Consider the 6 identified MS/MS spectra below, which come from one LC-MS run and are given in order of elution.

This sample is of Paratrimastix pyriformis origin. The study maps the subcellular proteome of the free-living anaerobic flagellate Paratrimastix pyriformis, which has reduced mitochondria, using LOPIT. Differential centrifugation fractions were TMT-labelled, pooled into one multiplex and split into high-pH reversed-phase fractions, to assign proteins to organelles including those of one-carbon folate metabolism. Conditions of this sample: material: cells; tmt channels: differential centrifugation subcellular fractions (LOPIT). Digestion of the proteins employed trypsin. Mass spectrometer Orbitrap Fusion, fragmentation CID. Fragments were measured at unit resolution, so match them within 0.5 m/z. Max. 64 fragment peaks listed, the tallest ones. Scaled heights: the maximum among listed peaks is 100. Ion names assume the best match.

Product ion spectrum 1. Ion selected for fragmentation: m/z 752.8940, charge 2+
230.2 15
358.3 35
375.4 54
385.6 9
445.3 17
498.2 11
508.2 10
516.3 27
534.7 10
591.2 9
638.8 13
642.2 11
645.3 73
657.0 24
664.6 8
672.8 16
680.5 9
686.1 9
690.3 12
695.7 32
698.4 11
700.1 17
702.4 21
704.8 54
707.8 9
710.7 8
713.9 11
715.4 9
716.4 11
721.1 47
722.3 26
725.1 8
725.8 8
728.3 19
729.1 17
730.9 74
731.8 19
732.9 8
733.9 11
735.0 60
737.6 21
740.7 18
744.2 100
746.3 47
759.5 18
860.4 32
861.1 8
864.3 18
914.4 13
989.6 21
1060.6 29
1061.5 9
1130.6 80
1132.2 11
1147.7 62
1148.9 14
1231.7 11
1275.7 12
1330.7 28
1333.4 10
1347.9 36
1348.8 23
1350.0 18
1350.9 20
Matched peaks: 358.3 [b1], 375.4 [y3], 445.3 [b2], 516.3 [b3], 591.2 [y5], 645.3 [b4], 728.3 [b5-H2O], 744.2 [prec-H2O²⁺], 746.3 [b5], 759.5 [y7], 860.4 [y8], 914.4 [b7], 989.6 [y9], 1060.6 [y10], 1061.5 [y10 iso1], 1130.6 [b9], 1147.7 [y11], 1148.9 [y11 iso1], 1231.7 [b10], 1330.7 [b11]
Best match: [+229.1629]-QSAETPATDTVR
Conf.: confident
Not ruled out: none

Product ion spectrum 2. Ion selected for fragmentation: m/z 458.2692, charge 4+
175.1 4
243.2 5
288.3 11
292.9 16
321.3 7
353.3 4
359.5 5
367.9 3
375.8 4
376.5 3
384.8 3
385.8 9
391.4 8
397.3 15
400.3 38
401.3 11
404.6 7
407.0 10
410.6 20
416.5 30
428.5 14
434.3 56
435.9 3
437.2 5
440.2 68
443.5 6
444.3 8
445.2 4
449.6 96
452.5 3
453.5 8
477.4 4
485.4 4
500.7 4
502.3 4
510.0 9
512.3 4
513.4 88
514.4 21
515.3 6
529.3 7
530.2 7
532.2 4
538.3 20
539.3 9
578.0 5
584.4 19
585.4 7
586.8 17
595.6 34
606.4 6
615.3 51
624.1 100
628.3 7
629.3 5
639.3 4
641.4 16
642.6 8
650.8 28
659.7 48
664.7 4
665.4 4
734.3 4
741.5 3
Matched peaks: 175.1 [y1], 288.3 [y2], 292.9 [b4²⁺], 400.3 [b2], 401.3 [y3], 407.0 [b7²⁺], 416.5 [y11³⁺], 440.2 [y12³⁺], 453.5 [y7²⁺], 502.3 [y4], 510.0 [y8²⁺], 513.4 [b3], 514.4 [b3 iso1], 538.3 [y9²⁺], 584.4 [b4], 585.4 [b4 iso1], 595.6 [y10²⁺], 624.1 [y11²⁺], 639.3 [y5], 641.4 [b5], 659.7 [y12²⁺]
Best match: [+229.1629]-LGIAGNGLHEHTILR
Conf.: confident
Not ruled out: none

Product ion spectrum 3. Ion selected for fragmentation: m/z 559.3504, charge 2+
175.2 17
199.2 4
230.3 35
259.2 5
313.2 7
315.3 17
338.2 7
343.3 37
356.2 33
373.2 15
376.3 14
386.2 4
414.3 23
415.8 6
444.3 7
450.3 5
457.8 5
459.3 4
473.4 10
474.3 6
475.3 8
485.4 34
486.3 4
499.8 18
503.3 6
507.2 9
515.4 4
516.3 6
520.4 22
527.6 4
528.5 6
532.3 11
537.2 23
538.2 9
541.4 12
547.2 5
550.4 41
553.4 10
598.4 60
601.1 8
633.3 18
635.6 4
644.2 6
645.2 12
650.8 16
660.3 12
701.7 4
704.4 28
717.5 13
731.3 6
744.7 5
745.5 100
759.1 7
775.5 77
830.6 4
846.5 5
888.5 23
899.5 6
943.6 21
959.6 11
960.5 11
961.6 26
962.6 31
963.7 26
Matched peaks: 175.2 [y1], 259.2 [y2-NH3], 315.3 [a1], 343.3 [b1], 356.2 [y3-NH3], 373.2 [y3], 414.3 [b2], 485.4 [b3], 486.3 [b3 iso1], 503.3 [y4-NH3], 520.4 [y4], 550.4 [prec-H2O²⁺], 598.4 [b4], 633.3 [y5], 704.4 [y6], 717.5 [a5], 745.5 [b5], 775.5 [y7], 943.6 [b7]
Best match: [+229.1629]-LAALFPTR
Conf.: confident
Not ruled out: none

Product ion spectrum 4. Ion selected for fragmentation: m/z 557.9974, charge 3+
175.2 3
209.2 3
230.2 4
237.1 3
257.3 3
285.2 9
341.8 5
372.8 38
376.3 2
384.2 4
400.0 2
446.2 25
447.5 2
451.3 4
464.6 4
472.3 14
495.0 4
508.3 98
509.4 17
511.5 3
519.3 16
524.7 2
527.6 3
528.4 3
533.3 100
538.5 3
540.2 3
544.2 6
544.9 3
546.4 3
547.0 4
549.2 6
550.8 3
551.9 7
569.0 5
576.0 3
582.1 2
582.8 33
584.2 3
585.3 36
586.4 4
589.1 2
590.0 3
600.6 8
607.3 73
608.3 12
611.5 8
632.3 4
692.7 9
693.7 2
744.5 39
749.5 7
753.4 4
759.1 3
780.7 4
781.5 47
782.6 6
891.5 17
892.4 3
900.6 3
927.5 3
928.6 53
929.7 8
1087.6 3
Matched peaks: 175.2 [y1], 372.8 [y6²⁺], 446.2 [y7²⁺], 451.3 [y3], 472.3 [b2], 508.3 [y4], 509.4 [y4 iso1], 533.3 [b7²⁺], 582.8 [b8²⁺], 585.3 [b3], 586.4 [b3 iso1], 600.6 [y10²⁺], 607.3 [y5], 608.3 [y5 iso1], 611.5 [b9²⁺], 692.7 [b10²⁺], 744.5 [y6], 749.5 [b11²⁺], 781.5 [b5], 782.6 [b5 iso1], 891.5 [y7], 892.4 [y7 iso1], 928.6 [b6], 929.7 [b6 iso1], 1087.6 [y9]
Best match: [+229.1629]-LELPVFHVGYLR
Conf.: confident
Not ruled out: none

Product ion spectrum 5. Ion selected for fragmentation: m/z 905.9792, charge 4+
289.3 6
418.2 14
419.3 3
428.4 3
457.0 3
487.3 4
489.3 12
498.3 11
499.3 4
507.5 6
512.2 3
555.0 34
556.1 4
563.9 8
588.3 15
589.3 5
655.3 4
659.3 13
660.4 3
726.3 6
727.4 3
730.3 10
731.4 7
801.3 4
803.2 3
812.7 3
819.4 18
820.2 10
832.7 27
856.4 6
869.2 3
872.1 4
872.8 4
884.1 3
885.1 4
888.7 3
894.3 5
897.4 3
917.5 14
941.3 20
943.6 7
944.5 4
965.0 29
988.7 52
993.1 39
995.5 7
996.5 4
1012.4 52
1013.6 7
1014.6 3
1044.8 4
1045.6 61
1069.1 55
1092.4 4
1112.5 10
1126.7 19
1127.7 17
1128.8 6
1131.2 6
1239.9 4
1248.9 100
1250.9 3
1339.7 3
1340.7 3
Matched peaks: 289.3 [y3], 418.2 [y4], 419.3 [y4 iso1], 487.3 [b3], 489.3 [y5], 563.9 [b10²⁺], 588.3 [y6], 589.3 [y6 iso1], 659.3 [y7], 660.4 [y7 iso1], 726.3 [b6], 727.4 [b6 iso1], 730.3 [y8], 801.3 [y9], 819.4 [b16²⁺], 832.7 [y27³⁺], 943.6 [y11], 944.5 [y11 iso1], 965.0 [b19²⁺], 995.5 [b9-H2O], 996.5 [b9-H2O iso1], 1045.6 [y34³⁺], 1069.1 [b21²⁺], 1126.7 [b10]
Best match: [+229.1629]-ASVPAAEGTIPGSAQAPPPAHEIDAIAAAAAVAEGGR
Conf.: fairly confident
Not ruled out: none

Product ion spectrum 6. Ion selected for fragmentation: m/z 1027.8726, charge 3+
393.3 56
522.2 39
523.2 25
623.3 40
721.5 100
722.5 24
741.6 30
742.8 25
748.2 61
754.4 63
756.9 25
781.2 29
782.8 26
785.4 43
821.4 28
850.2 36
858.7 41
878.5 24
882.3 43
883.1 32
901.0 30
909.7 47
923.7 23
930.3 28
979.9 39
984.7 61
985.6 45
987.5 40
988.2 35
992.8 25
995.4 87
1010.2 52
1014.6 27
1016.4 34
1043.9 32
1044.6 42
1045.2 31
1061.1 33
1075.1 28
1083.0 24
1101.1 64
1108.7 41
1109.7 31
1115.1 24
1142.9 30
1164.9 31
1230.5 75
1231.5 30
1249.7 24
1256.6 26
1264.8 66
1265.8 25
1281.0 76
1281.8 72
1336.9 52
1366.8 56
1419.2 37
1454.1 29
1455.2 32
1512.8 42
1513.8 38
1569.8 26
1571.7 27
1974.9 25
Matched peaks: 393.3 [y3], 522.2 [y4], 623.3 [y5], 748.2 [b14-H2O²⁺], 754.4 [y6], 756.9 [b14²⁺ or y13²⁺], 785.4 [y14²⁺ or b15²⁺], 821.4 [y15²⁺], 882.3 [y7], 909.7 [b17²⁺], 984.7 [b8], 985.6 [b8 iso1], 987.5 [b19²⁺], 995.4 [y8], 1101.1 [b21²⁺], 1108.7 [y9], 1109.7 [y9 iso1], 1164.9 [b22²⁺], 1230.5 [b23²⁺], 1256.6 [b11], 1264.8 [y11], 1265.8 [y11 iso1], 1281.0 [b24²⁺], 1419.2 [b26²⁺], 1454.1 [b27²⁺], 1512.8 [y13 or b14], 1569.8 [y14 or b15]
Best match: [+229.1629]-VGNNSGILSANNAAGFTGVLLQMTEFAR
Conf.: confident
Not ruled out: none